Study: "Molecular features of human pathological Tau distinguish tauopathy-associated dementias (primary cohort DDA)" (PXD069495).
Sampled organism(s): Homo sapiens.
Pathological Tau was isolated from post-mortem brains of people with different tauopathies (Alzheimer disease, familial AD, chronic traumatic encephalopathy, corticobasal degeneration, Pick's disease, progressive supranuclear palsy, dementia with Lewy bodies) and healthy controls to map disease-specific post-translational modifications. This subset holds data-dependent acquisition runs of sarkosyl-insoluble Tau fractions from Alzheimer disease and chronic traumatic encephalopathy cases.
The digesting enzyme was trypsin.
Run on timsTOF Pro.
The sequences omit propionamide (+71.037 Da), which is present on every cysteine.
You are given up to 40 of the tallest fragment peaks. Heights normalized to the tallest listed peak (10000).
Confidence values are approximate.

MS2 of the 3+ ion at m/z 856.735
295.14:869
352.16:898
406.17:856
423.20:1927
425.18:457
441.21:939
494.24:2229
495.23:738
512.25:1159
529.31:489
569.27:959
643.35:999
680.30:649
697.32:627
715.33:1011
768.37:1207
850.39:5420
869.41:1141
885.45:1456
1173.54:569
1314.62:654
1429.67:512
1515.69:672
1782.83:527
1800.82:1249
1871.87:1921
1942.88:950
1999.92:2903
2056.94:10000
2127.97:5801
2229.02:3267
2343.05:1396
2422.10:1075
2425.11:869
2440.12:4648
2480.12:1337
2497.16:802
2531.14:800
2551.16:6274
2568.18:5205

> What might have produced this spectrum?
AGPNTAGGAATPSSGGGGGGGGSGGGAGGERPK - firm

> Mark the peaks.
423.20 (b5-H2O), 441.21 (b5), 494.24 (b6-H2O), 495.23 (b6-NH3), 512.25 (b6), 529.31 (y4), 569.27 (b7), 643.35 (y6), 680.30 (b9-NH3), 697.32 (b9), 768.37 (b10), 850.39 (y22^2), 869.41 (b11), 885.45 (y10), 1314.62 (y17), 1515.69 (y20), 1782.83 (y23-H2O), 1800.82 (y23), 1871.87 (y24), 1942.88 (y25), 1999.92 (y26), 2056.94 (y27), 2127.97 (y28), 2229.02 (y29), 2343.05 (y30), 2422.10 (b32), 2440.12 (y31), 2480.12 (y32-NH3), 2497.16 (y32), 2568.18 (parent)

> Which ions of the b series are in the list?
b5, b6, b7, b9, b10, b11 and b32.

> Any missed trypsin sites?
None present.

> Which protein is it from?
Kinesin-like protein KIF3C (KIF3C, O14782), residues 256 to 288.